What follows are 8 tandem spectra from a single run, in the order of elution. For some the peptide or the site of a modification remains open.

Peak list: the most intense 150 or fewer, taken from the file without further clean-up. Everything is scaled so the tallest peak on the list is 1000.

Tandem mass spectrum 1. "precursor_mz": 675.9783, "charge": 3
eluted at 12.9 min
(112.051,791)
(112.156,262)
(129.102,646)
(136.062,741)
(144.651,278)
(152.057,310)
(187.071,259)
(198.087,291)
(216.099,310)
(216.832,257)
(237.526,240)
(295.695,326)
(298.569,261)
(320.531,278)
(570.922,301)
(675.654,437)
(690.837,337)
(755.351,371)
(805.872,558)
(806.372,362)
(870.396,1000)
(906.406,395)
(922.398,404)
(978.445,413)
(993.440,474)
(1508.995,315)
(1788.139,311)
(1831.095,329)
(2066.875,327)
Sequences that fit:
1. AGSAETESATKASTDNSPSSK, 0.90
Modifications: none
Molecular formula: C79H132N24O38
Mass error: -0.2 ppm
Explained intensity: 41%
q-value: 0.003
Protein match: Neuromodulin (GAP43, P17677)
Fragment assignments: 129.102 -> y1-H2O, 198.087 -> b3-H2O, 216.099 -> b3, 690.837 -> y14(2+), 755.351 -> y15(2+), 805.872 -> y16(2+), 806.372 -> y16(2+)+i, 870.396 -> y17(2+), 922.398 -> y9, 993.440 -> y10

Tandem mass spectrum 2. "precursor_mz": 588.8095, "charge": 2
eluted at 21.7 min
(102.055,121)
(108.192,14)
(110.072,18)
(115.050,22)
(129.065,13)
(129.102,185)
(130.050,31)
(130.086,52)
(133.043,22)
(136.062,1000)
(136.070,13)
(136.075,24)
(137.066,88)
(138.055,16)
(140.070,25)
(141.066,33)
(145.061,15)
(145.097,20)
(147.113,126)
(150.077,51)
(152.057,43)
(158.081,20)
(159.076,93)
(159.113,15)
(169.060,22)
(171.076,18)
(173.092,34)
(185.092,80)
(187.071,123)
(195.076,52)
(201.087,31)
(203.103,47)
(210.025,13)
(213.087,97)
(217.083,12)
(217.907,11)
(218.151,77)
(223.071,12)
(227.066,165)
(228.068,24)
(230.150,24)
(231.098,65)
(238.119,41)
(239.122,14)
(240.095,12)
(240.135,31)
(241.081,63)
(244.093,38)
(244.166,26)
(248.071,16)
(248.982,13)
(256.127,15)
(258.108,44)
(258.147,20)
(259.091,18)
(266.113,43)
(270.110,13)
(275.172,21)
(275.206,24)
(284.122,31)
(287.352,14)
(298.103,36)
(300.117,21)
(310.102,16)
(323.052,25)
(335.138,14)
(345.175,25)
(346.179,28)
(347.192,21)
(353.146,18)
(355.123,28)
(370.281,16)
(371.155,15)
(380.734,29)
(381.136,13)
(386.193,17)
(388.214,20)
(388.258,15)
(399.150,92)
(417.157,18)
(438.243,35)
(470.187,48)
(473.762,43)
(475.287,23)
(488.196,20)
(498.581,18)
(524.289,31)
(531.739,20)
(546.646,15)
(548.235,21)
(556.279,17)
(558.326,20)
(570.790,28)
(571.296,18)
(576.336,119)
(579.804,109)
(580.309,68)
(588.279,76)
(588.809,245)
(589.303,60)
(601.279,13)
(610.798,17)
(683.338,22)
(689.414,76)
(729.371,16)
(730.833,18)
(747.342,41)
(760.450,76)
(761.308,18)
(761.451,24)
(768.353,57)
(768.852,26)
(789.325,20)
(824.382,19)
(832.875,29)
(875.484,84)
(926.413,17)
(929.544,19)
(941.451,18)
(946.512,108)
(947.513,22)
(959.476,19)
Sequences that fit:
1. ETADAITKEAK, 0.99
Modifications: none
Molecular formula: C49H85N13O20
Mass error: +0.9 ppm
Explained intensity: 39%
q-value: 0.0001
Protein match: Receptor expression-enhancing protein 5 (REEP5, Q00765)
Fragment assignments: 102.055 -> a1, 129.102 -> y1-H2O, 130.086 -> y1-NH3, 147.113 -> y1, 203.103 -> a2, 213.087 -> b2-H2O, 218.151 -> y2, 231.098 -> b2, 258.108 -> internal ADA, 284.122 -> b3-H2O, 347.192 -> y3, 380.734 -> y7(2+), 399.150 -> b4-H2O, 417.157 -> b4, 438.243 -> y8(2+), 470.187 -> b5-H2O, 473.762 -> y9(2+), 475.287 -> y4, 488.196 -> b5, 524.289 -> y10(2+), 558.326 -> y5-H2O, 576.336 -> y5, 579.804 -> parent-H2O(2+), 580.309 -> parent-H2O(2+)+i, 588.809 -> parent(2+), 601.279 -> b6, 689.414 -> y6, 760.450 -> y7, 761.451 -> y7+i, 875.484 -> y8, 941.451 -> b9-H2O, 946.512 -> y9, 947.513 -> y9+i, 959.476 -> b9

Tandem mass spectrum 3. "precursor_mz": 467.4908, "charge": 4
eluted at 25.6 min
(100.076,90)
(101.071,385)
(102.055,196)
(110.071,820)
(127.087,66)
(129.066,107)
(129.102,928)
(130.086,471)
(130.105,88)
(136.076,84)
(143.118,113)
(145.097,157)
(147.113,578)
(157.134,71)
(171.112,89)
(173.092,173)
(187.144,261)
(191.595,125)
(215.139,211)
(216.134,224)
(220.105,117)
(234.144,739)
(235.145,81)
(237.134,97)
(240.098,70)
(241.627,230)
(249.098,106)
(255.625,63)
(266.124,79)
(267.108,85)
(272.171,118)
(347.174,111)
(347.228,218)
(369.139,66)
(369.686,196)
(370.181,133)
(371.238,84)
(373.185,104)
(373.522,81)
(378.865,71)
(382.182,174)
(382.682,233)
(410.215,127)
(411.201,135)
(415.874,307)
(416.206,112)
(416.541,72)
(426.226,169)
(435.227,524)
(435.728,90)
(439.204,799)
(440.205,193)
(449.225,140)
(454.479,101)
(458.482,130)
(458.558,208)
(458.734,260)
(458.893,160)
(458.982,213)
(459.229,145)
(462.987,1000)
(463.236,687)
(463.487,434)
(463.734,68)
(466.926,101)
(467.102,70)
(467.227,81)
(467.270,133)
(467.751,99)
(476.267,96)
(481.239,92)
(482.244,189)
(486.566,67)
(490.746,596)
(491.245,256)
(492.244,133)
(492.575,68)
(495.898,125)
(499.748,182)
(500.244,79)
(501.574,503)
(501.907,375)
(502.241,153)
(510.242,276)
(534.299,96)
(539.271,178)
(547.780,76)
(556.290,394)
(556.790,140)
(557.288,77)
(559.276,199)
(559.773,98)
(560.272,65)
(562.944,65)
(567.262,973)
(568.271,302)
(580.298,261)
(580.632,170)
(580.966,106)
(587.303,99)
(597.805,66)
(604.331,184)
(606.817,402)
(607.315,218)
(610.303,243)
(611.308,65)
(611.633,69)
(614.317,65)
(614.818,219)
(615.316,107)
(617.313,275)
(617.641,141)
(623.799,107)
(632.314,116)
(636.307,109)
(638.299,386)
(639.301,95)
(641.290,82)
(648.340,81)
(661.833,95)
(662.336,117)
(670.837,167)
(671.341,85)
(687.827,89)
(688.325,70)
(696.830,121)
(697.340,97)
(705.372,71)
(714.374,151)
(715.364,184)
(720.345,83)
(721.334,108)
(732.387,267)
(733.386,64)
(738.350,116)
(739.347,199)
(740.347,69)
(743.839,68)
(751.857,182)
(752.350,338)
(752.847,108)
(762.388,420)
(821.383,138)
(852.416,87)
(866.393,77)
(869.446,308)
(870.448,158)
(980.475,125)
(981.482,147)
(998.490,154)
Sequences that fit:
1. QGGRGAGATLEHQQEISK, 0.99
Modifications: none
Molecular formula: C76H127N27O28
Mass error: -0.2 ppm
Explained intensity: 68%
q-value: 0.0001
Protein match: Serine/threonine-protein kinase MRCK beta (CDC42BPB, Q9Y5S2)
Fragment assignments: 101.071 -> a1, 102.055 -> Imm-E, 110.071 -> Imm-H, 129.066 -> internal GA, 129.102 -> y1-H2O, 130.086 -> y1-NH3, 130.105 -> y1-H2O+i, 145.097 -> internal AT-CO, 147.113 -> y1, 173.092 -> internal AT, 187.144 -> internal TL-CO, 191.595 -> b4-NH3(2+), 215.139 -> internal TL, 216.134 -> y2-H2O, 220.105 -> b5-NH3(2+), 234.144 -> y2, 235.145 -> y2+i, 249.098 -> internal EH-H2O, 255.625 -> b6-NH3(2+), 266.124 -> internal HQ, 267.108 -> internal EH, 347.228 -> y3, 369.686 -> b9-H2O(2+), 370.181 -> b9-NH3(2+), 382.182 -> b4-NH3, 426.226 -> b10-H2O(2+), 435.227 -> b10(2+), 435.728 -> b10(2+)+i, 439.204 -> b5-NH3, 440.205 -> b5-NH3+i, 462.987 -> parent-H2O(4+), 463.236 -> parent-NH3(4+), 463.487 -> parent-NH3(4+)+i, 463.734 -> parent-NH3(4+)+2i, 476.267 -> y4, 481.239 -> internal TLEH, 490.746 -> b11-H2O(2+), 491.245 -> b11-H2O(2+)+i, 499.748 -> b11(2+), 510.242 -> b6-NH3, 547.780 -> y9-NH3(2+), 556.290 -> y9(2+), 556.790 -> y9(2+)+i, 557.288 -> y9(2+)+2i, 559.276 -> b12-H2O(2+), 559.773 -> b12-H2O(2+)+i, 560.272 -> b12-H2O(2+)+2i, 567.262 -> b7-NH3, 580.298 -> y17(3+), 580.632 -> y17(3+)+i, 580.966 -> y17(3+)+2i, 587.303 -> y5-NH3, 597.805 -> y10-H2O(2+), 604.331 -> y5, 606.817 -> y10(2+), 607.315 -> y10(2+)+i, 623.799 -> b13-NH3(2+), 632.314 -> b13(2+), 638.299 -> b8-NH3, 639.301 -> b8-NH3+i, 661.833 -> y12-H2O(2+), 662.336 -> y12-NH3(2+), 670.837 -> y12(2+), 671.341 -> y12(2+)+i, 687.827 -> b14-NH3(2+), 688.325 -> b14-NH3(2+)+i, 714.374 -> y6-H2O, 715.364 -> y6-NH3, 732.387 -> y6, 733.386 -> y6+i, 738.350 -> b9-H2O, 739.347 -> b9-NH3, 740.347 -> b9-NH3+i, 751.857 -> b15-H2O(2+), 752.350 -> b15-NH3(2+), 752.847 -> b15-NH3(2+)+i, 852.416 -> b10-NH3, 869.446 -> b10, 870.448 -> b10+i, 980.475 -> b11-H2O, 981.482 -> b11-NH3, 998.490 -> b11

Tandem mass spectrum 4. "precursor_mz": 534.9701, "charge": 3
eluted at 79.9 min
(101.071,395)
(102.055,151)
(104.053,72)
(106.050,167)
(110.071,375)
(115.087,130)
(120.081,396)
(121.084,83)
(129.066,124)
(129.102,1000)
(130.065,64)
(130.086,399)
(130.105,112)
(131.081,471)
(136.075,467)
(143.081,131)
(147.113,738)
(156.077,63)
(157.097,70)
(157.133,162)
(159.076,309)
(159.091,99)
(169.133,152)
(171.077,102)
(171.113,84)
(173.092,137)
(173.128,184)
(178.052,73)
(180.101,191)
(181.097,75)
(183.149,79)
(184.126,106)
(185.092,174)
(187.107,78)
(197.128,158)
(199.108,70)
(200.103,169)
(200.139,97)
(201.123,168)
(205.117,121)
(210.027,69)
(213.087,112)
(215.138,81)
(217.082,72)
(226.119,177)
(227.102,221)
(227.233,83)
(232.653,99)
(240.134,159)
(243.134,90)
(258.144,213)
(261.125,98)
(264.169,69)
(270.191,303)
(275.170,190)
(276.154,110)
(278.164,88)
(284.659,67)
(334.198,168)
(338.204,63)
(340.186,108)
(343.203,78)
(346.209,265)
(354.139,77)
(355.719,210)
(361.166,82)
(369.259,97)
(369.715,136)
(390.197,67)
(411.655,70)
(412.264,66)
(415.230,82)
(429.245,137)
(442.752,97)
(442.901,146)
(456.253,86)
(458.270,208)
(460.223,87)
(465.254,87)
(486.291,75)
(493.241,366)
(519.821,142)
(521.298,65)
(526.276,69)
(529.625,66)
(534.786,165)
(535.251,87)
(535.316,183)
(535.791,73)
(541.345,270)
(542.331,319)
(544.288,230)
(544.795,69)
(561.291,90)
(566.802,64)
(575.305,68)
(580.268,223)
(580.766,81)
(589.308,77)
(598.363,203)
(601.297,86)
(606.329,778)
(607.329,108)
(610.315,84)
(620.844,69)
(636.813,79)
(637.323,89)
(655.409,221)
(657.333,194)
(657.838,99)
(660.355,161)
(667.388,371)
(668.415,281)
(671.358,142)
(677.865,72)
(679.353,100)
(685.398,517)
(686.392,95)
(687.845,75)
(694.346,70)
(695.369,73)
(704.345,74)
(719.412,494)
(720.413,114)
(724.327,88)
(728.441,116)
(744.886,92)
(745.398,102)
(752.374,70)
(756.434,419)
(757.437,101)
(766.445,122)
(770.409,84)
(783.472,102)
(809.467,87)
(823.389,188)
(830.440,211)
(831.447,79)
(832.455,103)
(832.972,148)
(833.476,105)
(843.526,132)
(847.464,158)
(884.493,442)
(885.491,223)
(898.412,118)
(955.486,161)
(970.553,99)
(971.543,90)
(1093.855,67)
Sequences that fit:
1. IRTAVGSAQLLM[Oxidation]AQK, 0.99
Modifications: oxidation on M12
Molecular formula: C68H123N21O21S
Mass error: -2.4 ppm
Explained intensity: 43%
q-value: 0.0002
Protein match: Disks large-associated protein 1 (DLGAP1, O14490)
Fragment assignments: 101.071 -> Imm-Q, 104.053 -> Imm-M, 129.102 -> y1-H2O, 130.086 -> y1-NH3, 130.105 -> y1-H2O+i, 147.113 -> y1, 258.144 -> y2-NH3, 270.191 -> b2, 275.170 -> y2, 334.198 -> b7-H2O(2+), 343.203 -> b7(2+), 346.209 -> y3, 369.715 -> b8-H2O(2+), 429.245 -> y4-CH4SO, 442.752 -> b9(2+), 460.223 -> internal LM[Oxidation]AQ, 493.241 -> y4, 541.345 -> b5, 542.331 -> y5-CH4SO, 589.308 -> y5-NH3, 598.363 -> b6, 606.329 -> y5, 607.329 -> y5+i, 620.844 -> b12-NH3(2+), 655.409 -> y6-CH4SO, 667.388 -> b7-H2O, 685.398 -> b7, 719.412 -> y6, 720.413 -> y6+i, 728.441 -> a8, 745.398 -> y14(2+), 756.434 -> b8, 757.437 -> b8+i, 783.472 -> y7-CH4SO, 830.440 -> y7-NH3, 831.447 -> y7-NH3+i, 847.464 -> y7, 884.493 -> b9, 885.491 -> b9+i

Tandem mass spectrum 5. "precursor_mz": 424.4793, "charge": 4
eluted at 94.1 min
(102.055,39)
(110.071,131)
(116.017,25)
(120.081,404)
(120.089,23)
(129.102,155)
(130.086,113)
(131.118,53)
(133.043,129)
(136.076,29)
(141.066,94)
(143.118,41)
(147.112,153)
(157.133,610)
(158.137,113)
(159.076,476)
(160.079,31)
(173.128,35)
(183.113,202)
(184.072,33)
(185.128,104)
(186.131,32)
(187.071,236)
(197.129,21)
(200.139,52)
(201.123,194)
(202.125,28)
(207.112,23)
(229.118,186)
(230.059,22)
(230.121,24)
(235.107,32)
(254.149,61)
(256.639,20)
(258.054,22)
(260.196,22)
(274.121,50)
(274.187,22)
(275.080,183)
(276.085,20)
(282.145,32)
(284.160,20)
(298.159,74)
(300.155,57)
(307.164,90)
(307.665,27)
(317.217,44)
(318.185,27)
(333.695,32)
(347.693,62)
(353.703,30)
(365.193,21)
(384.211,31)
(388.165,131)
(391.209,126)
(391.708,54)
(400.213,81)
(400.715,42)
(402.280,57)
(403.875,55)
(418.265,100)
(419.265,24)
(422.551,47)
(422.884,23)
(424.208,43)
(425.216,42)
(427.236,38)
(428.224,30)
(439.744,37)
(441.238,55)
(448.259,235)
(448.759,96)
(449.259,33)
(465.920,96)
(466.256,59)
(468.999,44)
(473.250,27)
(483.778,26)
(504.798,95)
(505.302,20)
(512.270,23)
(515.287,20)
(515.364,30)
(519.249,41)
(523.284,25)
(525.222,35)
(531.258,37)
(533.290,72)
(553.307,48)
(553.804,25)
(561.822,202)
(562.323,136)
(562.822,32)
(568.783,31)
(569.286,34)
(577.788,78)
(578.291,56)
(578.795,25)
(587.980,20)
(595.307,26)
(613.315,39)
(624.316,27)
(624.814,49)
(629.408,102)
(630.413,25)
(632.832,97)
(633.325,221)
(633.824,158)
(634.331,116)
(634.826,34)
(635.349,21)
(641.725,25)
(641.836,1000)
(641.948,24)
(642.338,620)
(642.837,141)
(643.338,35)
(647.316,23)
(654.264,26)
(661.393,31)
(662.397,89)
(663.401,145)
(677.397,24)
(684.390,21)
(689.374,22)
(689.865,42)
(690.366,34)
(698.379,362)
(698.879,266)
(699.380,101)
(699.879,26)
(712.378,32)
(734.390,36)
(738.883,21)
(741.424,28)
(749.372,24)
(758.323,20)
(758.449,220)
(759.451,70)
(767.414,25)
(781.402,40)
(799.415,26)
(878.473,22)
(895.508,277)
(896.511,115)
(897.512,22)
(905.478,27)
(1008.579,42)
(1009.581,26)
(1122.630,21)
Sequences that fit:
1. LDALC[Carbamidomethyl]NIHENIRVK, 0.99
Modifications: carbamidomethylation on C5
Molecular formula: C72H123N23O22S
Mass error: -3.1 ppm
Explained intensity: 70%
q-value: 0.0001
Protein match: Coatomer subunit alpha (COPA, P53621)
Fragment assignments: 102.055 -> Imm-E, 110.071 -> Imm-H, 129.102 -> y1-H2O, 130.086 -> y1-NH3, 133.043 -> Imm-C(cam), 147.112 -> y1, 157.133 -> internal AL-CO, 158.137 -> internal AL-CO+i, 159.076 -> internal DA-CO, 160.079 -> internal DA-CO+i, 185.128 -> internal AL, 186.131 -> internal AL+i, 187.071 -> internal DA, 201.123 -> a2, 202.125 -> a2+i, 229.118 -> b2, 230.121 -> b2+i, 274.121 -> internal LC[Carbamidomethyl], 275.080 -> internal C[Carbamidomethyl]N, 276.085 -> internal C[Carbamidomethyl]N+i, 282.145 -> b3-H2O, 300.155 -> b3, 365.193 -> internal NIH, 388.165 -> internal LC[Carbamidomethyl]N, 402.280 -> y3, 428.224 -> y10(3+), 439.744 -> y7-NH3(2+), 448.259 -> y7(2+), 448.759 -> y7(2+)+i, 449.259 -> y7(2+)+2i, 465.920 -> y11(3+), 466.256 -> y11(3+)+i, 504.798 -> y8(2+), 505.302 -> y8(2+)+i, 515.364 -> y4, 525.222 -> internal C[Carbamidomethyl]NIH, 553.307 -> y9-NH3(2+), 553.804 -> y9-NH3(2+)+i, 561.822 -> y9(2+), 562.323 -> y9(2+)+i, 562.822 -> y9(2+)+2i, 629.408 -> y5, 630.413 -> y5+i, 632.832 -> y10-H2O(2+), 633.325 -> y10-NH3(2+), 633.824 -> y10-NH3(2+)+i, 634.331 -> y10-NH3(2+)+2i, 641.836 -> y10(2+), 642.338 -> y10(2+)+i, 642.837 -> y10(2+)+2i, 643.338 -> y10(2+)+3i, 647.316 -> b11(2+), 689.374 -> y11-H2O(2+), 689.865 -> y11-NH3(2+), 690.366 -> y11-NH3(2+)+i, 698.379 -> y11(2+), 698.879 -> y11(2+)+i, 699.380 -> y11(2+)+2i, 699.879 -> y11(2+)+3i, 741.424 -> y6-NH3, 758.449 -> y6, 759.451 -> y6+i, 878.473 -> y7-NH3, 895.508 -> y7, 896.511 -> y7+i, 897.512 -> y7+2i, 1008.579 -> y8, 1009.581 -> y8+i, 1122.630 -> y9

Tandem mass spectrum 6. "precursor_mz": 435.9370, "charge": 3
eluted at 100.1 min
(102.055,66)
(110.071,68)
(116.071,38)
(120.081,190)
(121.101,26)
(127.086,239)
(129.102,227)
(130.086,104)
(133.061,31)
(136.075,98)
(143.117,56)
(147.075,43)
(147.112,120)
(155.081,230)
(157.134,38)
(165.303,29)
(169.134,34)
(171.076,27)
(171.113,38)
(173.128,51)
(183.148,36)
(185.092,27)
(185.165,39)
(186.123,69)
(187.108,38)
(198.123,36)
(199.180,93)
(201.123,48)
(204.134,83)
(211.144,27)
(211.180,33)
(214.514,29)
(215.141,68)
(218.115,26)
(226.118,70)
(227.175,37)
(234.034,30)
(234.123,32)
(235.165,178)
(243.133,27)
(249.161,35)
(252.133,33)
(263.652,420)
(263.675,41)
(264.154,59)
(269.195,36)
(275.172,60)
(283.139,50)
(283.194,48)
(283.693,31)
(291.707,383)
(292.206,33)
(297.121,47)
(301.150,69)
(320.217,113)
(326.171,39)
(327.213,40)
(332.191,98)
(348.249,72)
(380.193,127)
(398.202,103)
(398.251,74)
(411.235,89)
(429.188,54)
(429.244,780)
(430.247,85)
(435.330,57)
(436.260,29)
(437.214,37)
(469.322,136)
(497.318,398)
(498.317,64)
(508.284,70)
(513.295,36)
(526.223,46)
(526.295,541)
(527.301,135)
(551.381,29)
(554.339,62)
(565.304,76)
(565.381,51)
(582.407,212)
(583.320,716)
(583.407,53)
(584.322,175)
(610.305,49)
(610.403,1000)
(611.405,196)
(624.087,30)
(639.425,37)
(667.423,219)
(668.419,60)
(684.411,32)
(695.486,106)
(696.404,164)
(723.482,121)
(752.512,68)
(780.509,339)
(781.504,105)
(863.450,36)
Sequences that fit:
1. GIRAVLLGPPGAGK, 0.99
Modifications: none
Molecular formula: C59H104N18O15
Mass error: -2.8 ppm
Explained intensity: 68%
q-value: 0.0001
Protein match: Adenylate kinase 2, mitochondrial (AK2, P54819)
Fragment assignments: 127.086 -> internal GP-CO, 129.102 -> y1-H2O, 130.086 -> y1-NH3, 143.117 -> a2, 147.112 -> y1, 155.081 -> internal GP, 171.113 -> b2, 186.123 -> y2-H2O, 187.108 -> y2-NH3, 199.180 -> internal LL-CO, 204.134 -> y2, 226.118 -> internal PGA, 227.175 -> internal LL, 249.161 -> b5(2+), 252.133 -> internal GPP, 263.652 -> y6(2+), 264.154 -> y6(2+)+i, 275.172 -> y3, 283.139 -> internal PGAG, 327.213 -> b3, 332.191 -> y4, 380.193 -> internal PPGAG, 398.251 -> b4, 429.244 -> y5, 430.247 -> y5+i, 469.322 -> a5, 497.318 -> b5, 498.317 -> b5+i, 526.295 -> y6, 527.301 -> y6+i, 582.407 -> a6, 583.320 -> y7, 583.407 -> a6+i, 584.322 -> y7+i, 610.403 -> b6, 611.405 -> b6+i, 695.486 -> a7, 696.404 -> y8, 723.482 -> b7, 752.512 -> a8, 780.509 -> b8

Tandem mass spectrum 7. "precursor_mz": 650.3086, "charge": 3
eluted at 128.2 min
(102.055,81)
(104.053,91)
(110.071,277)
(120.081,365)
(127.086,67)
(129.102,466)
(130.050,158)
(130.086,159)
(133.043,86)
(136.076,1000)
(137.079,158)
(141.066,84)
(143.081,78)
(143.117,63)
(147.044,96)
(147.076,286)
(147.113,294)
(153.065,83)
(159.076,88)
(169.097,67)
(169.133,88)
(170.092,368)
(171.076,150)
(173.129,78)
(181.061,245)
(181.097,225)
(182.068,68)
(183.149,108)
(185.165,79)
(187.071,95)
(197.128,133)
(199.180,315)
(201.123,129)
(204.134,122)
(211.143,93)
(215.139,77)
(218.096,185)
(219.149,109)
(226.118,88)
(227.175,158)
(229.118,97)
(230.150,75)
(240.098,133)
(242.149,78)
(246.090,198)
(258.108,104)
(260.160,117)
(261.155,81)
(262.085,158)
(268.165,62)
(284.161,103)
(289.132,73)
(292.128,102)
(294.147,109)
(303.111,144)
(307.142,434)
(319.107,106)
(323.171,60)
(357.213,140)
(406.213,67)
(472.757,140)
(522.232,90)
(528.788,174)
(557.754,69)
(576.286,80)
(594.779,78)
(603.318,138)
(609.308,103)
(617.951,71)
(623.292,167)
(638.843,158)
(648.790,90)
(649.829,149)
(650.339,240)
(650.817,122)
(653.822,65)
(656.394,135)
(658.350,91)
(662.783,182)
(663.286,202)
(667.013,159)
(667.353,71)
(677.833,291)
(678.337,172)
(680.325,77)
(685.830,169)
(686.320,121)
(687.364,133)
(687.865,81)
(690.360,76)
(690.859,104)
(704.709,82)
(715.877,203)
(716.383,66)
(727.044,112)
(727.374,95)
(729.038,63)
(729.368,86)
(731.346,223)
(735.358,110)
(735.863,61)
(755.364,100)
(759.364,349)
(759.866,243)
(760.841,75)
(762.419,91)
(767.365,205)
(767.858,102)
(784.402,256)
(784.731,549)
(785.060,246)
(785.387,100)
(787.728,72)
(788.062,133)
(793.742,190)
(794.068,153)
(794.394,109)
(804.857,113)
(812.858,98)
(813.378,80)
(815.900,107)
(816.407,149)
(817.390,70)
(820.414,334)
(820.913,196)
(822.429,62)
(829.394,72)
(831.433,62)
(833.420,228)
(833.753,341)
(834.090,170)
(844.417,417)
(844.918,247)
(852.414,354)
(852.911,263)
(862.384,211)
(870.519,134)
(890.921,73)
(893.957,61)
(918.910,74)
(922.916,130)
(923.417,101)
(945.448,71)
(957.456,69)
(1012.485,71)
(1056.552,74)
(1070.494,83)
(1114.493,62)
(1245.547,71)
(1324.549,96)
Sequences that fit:
1. NM[Oxidation]GLYGERVGAFTMVC[Carbamidomethyl]K, 0.60
2. NMGLYGERVGAFTM[Oxidation]VC[Carbamidomethyl]K, 0.30
The doubt is over which residue is modified.
Protein match: Aspartate aminotransferase, mitochondrial (GOT2, P00505)
Fragment assignments (top candidate): 102.055 -> Imm-E, 104.053 -> Imm-M, 120.081 -> Imm-F, 129.102 -> y1-H2O, 130.086 -> y1-NH3, 133.043 -> Imm-C(cam), 136.076 -> Imm-Y, 137.079 -> Imm-Y+i, 147.113 -> y1, 262.085 -> b2, 289.132 -> y2-H2O, 307.142 -> y2, 319.107 -> b3, 406.213 -> y3, 576.286 -> y10-NH3(2+), 677.833 -> y12(2+), 678.337 -> y12(2+)+i, 759.364 -> y13(2+), 759.866 -> y13(2+)+i, 813.378 -> b15-NH3(2+), 815.900 -> y14(2+), 816.407 -> y14(2+)+i, 844.417 -> y15(2+), 844.918 -> y15(2+)+i, 1012.485 -> y9

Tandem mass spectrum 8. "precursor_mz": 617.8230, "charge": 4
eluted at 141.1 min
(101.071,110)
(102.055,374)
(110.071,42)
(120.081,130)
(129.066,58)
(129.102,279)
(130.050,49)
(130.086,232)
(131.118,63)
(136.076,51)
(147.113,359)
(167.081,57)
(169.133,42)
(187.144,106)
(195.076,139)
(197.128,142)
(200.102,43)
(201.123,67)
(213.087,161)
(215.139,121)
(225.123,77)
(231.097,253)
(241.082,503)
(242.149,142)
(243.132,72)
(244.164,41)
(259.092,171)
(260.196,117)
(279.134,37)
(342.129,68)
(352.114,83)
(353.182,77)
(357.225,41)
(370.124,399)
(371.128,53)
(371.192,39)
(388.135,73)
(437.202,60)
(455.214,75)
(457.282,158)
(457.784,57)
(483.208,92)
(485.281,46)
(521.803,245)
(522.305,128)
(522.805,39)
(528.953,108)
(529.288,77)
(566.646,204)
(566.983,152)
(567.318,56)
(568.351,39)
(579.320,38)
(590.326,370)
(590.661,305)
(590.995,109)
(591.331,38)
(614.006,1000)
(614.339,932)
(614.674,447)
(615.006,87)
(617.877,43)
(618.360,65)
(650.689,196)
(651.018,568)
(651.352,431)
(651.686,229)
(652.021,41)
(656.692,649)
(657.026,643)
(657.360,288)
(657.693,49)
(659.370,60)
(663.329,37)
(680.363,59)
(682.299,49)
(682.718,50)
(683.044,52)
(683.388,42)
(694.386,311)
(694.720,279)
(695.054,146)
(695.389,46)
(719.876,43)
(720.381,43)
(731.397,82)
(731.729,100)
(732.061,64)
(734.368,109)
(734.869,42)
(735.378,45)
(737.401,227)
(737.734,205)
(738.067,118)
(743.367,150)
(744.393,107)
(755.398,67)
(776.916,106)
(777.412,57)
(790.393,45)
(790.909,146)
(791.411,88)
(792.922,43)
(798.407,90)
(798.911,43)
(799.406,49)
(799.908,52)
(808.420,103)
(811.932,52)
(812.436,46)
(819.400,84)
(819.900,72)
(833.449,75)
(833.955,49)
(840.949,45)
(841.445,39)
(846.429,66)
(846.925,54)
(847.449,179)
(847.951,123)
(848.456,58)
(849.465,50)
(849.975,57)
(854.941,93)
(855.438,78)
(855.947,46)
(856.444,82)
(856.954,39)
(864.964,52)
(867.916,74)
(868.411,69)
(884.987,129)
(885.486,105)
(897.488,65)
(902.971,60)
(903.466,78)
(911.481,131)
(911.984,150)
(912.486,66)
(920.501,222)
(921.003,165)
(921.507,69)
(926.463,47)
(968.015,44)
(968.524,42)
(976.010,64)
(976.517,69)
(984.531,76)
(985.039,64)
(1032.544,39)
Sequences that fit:
1. EEELQAALARAEDEGGARAQLLK, 0.99
Modifications: none
Molecular formula: C103H174N32O38
Mass error: -1.5 ppm
Explained intensity: 63%
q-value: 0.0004
Protein match: Myosin-14 (MYH14, Q7Z406)
Fragment assignments: 101.071 -> Imm-Q, 102.055 -> a1, 129.066 -> internal GA, 129.102 -> y1-H2O, 130.086 -> y1-NH3, 147.113 -> y1, 187.144 -> y3(2+), 200.102 -> internal QA, 215.139 -> internal EL-CO, 225.123 -> internal EL-H2O, 231.097 -> a2, 241.082 -> b2-H2O, 242.149 -> internal LQ, 243.132 -> internal EL, 259.092 -> b2, 260.196 -> y2, 353.182 -> internal ELQ-H2O, 370.124 -> b3-H2O, 371.128 -> b3-H2O+i, 371.192 -> internal ELQ, 388.135 -> b3, 457.282 -> y9(2+), 457.784 -> y9(2+)+i, 483.208 -> b4-H2O, 521.803 -> y10(2+), 522.305 -> y10(2+)+i, 522.805 -> y10(2+)+2i, 528.953 -> y15(3+), 529.288 -> y15(3+)+i, 566.646 -> y16(3+), 566.983 -> y16(3+)+i, 567.318 -> y16(3+)+2i, 579.320 -> y11(2+), 590.326 -> y17(3+), 590.661 -> y17(3+)+i, 590.995 -> y17(3+)+2i, 591.331 -> y17(3+)+3i, 614.006 -> y18(3+), 614.339 -> y18(3+)+i, 614.674 -> y18(3+)+2i, 615.006 -> y18(3+)+3i, 656.692 -> y19(3+), 657.026 -> y19(3+)+i, 657.360 -> y19(3+)+2i, 657.693 -> y19(3+)+3i, 682.299 -> b6-H2O, 694.386 -> y20(3+), 694.720 -> y20(3+)+i, 695.054 -> y20(3+)+2i, 695.389 -> y20(3+)+3i, 737.401 -> y21(3+), 737.734 -> y21(3+)+i, 738.067 -> y21(3+)+2i, 792.922 -> y15(2+), 840.949 -> y16-NH3(2+), 841.445 -> y16-NH3(2+)+i, 884.987 -> y17(2+), 885.486 -> y17(2+)+i, 920.501 -> y18(2+), 921.003 -> y18(2+)+i, 921.507 -> y18(2+)+2i, 984.531 -> y19(2+), 985.039 -> y19(2+)+i

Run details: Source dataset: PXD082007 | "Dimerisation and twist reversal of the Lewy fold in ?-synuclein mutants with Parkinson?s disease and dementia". Source organism: Homo sapiens. Recorded for this sample: material: brain; extract: sarkosyl-insoluble fraction; method: label-free LC-MS/MS, Q Exactive Plus. Protein cleavage by trypsin. MS/MS fragmentation: HCD.